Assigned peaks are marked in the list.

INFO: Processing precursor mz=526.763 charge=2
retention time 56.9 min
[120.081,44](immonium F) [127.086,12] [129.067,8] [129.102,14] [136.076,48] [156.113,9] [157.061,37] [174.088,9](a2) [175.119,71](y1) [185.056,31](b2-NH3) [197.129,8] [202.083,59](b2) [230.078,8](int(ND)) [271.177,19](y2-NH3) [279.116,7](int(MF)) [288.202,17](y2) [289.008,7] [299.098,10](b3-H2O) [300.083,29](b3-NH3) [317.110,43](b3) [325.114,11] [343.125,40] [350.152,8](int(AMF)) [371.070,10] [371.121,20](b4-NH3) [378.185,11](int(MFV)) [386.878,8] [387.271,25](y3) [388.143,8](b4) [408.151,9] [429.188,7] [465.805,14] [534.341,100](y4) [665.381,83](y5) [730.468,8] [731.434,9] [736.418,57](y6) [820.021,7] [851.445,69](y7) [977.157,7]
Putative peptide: SNDAMFVIR
Confidence in the match: almost certain
Other candidates: none found
Modified residues: none
Matched intensity: 73%
Backbone bonds with an ion: 7 of 8
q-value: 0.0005
Protein: Psmd2 protein (PTSG_07610, F2UH94)
Location: 743-751
Neutral mass: 1051.511 Da
Order not shown by the fragments: S1-N2

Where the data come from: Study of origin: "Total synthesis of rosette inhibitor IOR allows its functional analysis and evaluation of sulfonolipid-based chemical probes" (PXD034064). Protein digestion was performed with trypsin.